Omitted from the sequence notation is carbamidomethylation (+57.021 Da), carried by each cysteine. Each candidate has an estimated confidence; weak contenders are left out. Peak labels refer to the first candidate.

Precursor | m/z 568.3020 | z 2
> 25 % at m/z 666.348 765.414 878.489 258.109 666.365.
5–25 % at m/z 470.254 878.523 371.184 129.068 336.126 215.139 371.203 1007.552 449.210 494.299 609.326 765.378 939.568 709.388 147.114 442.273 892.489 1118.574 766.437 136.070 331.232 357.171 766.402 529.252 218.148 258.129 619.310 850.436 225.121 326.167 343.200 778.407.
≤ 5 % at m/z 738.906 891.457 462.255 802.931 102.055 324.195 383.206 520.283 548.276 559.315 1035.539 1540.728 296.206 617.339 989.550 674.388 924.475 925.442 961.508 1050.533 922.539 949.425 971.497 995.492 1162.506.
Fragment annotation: [(147.114, "y1 +K"), (218.148, "y2 +A"), (331.232, "y3 +L"), (494.299, "y4 +Y"), (609.326, "y5 +D"), (666.348, "y6 +G"), (765.414, "y7 +V"), (383.206, "y7^2"), (878.489, "y8 +L"), (1007.552, "y9 +E"), (129.068, "b2 +GA"), (258.109, "b3 +E"), (470.254, "b5 +LV"), (989.550, "y9-18"), (971.497, "b10-18"), (102.055, "imm. E")]
Suggested sequence: GAELVGDYLAK
Match confidence: almost certain, 99%
Modified residues: none
Formula: C51H82N12O17
Theoretical neutral mass: 1134.5921 Da
Precursor mass error: -2.3 ppm
Intensity explained: 51%
Observed mass: 1134.589 Da

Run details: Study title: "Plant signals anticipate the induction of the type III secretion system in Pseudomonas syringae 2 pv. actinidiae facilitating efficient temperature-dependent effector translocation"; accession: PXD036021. The sample was obtained from Pseudomonas syringae. Recorded for this sample: material: culture supernatant (secretome); medium: hrp-inducing minimal medium (HIM). Digestion: trypsin. The instrument used was TripleTOF 5600.